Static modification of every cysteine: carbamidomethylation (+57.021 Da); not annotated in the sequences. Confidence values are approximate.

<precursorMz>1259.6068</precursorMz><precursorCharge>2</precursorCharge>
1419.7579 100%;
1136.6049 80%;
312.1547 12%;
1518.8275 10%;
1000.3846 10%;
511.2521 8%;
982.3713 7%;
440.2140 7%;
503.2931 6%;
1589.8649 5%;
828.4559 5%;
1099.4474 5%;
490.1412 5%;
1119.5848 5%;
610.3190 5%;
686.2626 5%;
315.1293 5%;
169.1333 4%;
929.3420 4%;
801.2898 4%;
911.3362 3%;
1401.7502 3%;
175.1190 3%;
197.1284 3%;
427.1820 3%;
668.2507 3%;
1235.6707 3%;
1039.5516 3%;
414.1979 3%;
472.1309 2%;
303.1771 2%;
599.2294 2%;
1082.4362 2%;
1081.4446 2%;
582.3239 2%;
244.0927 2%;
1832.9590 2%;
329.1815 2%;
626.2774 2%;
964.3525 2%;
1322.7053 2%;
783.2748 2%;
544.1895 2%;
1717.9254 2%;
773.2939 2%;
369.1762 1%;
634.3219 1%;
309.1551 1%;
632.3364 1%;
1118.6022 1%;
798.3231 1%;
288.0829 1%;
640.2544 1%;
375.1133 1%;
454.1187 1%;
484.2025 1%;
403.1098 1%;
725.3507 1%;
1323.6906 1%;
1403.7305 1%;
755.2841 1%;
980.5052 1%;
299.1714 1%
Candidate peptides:
#1 SDGDDPVDQAVPSVPPNPVESLGAR (prob. 99%)
Modifications: none; Error: +0.3 ppm; Bond coverage: 16 of 24; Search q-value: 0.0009; Protein: NAD-dependent protein deacetylase sirtuin-2-like (LOC118275571, A0A2H1VNG0); Protein positions: 37-61; Precursor neutral mass: 2517.199 Da
Ion assignments: int PV-CO at 169.13, y1 at 175.12, int PV at 197.13, int DQ at 244.09, int DGD at 288.08, int QAV at 299.17, y3 at 303.18, int PPN at 309.16, int DPV at 312.15, int DQA at 315.13, int SLGA at 329.18, b4 at 375.11, int DGDD at 403.11, int VDQA at 414.20, int DDPV at 427.18, int PVDQ at 440.21, b5-H2O at 472.13, b5 at 490.14, y5 at 503.29, int PVDQA at 511.25, int PVDQAV at 610.32, y6 at 632.34, int PPNPVE at 634.32, b7-H2O at 668.25, b7 at 686.26, a8 at 773.29, b8-H2O at 783.27, b8 at 801.29, y8 at 828.46, b9-H2O at 911.34, b9 at 929.34, b10-H2O at 982.37, b10 at 1000.38, y10 at 1039.55, b11-H2O at 1081.44, b11-NH3 at 1082.44, b11 at 1099.45, y11-H2O at 1118.60, y11-NH3 at 1119.58, y11 at 1136.60, y12 at 1235.67, y13 at 1322.71, y14-H2O at 1401.75, y14 at 1419.76, y15 at 1518.83, y16 at 1589.86, y17 at 1717.93, y18 at 1832.96

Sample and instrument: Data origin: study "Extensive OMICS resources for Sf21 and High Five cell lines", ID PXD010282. Organisms in this study: Spodoptera frugiperda and Trichoplusia ni. Recorded for this sample: strain: Sf21; material: cells; extract: tryptic peptides, high pH reversed-phase prefractionated; method: MaxQuant Andromeda peak list, HCD FTMS. Digested with trypsin. The software merged each recognised isotope cluster into one peak at charge 1.